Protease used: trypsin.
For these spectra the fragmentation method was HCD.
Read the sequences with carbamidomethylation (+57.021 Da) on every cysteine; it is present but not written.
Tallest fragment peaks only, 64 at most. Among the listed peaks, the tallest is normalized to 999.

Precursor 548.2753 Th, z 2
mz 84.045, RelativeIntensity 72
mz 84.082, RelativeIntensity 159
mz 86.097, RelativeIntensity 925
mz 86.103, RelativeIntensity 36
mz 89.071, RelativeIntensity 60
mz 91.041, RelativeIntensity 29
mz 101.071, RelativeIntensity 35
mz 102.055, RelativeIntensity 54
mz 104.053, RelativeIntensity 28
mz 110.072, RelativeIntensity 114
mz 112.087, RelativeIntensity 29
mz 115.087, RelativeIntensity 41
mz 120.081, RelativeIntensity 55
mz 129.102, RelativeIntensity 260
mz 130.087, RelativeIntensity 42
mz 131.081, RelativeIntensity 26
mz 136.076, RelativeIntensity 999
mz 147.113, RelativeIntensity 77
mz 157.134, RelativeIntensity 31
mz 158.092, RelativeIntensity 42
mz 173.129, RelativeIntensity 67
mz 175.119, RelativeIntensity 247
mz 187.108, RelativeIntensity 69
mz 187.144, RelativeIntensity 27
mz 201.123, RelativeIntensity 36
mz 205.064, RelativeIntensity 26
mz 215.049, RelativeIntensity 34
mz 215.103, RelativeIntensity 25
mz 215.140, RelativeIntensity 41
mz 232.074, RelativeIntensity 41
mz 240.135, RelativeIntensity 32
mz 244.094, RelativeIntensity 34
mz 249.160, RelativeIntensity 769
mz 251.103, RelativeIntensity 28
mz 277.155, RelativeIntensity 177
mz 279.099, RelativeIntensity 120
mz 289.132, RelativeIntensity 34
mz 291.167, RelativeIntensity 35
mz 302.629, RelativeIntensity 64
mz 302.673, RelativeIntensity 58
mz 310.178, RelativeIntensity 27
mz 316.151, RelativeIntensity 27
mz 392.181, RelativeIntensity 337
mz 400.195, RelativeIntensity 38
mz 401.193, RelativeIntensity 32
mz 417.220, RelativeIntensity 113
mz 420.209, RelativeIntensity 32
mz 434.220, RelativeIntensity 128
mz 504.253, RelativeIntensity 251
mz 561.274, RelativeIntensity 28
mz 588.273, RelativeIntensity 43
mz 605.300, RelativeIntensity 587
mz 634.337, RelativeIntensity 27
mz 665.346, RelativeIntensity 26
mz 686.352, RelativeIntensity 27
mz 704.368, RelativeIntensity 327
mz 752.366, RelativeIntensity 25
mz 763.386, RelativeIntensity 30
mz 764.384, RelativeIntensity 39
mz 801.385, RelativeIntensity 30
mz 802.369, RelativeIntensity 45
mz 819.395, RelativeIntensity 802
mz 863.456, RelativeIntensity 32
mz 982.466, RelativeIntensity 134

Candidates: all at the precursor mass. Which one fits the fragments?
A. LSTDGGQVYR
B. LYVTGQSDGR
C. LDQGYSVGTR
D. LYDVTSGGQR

D, peptide LYDVTSGGQR. How many b and y ions does each candidate match? 3 for A, 4 for B, 3 for C and 9 for D.

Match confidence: confident
Assigned peaks:
- Imm-Q-NH3, 84.045
- Imm-L/I, 86.097
- Imm-Q, 101.071
- Imm-R-NH3, 112.087
- Imm-Y, 136.076
- y1-NH3+, 158.092
- internal-VT-CO, 173.129
- y1+, 175.119
- internal-DV-CO, 187.108
- internal-VT, 201.123
- internal-DV, 215.103
- a2+, 249.160
- internal-YD-CO, 251.103
- b2+, 277.155
- internal-YD, 279.099
- internal-DVT, 316.151
- b3+, 392.181
- y4-NH3+, 400.195
- y8-H2O++, 401.193
- y4+, 417.220
- y5+, 504.253
- y6-NH3+, 588.273
- y6+, 605.300
- y7-H2O+, 686.352
- y7+, 704.368
- y8-H2O+, 801.385
- y8-NH3+, 802.369
- y8+, 819.395
- y9+, 982.466
Apparently also in the isolation window: ACVETIESGK/2 at m/z 547.26, with y1+ 147.113, b2+ 232.074, y3+ 291.167, y4+ 420.209, y6+ 634.337, y7+ 763.386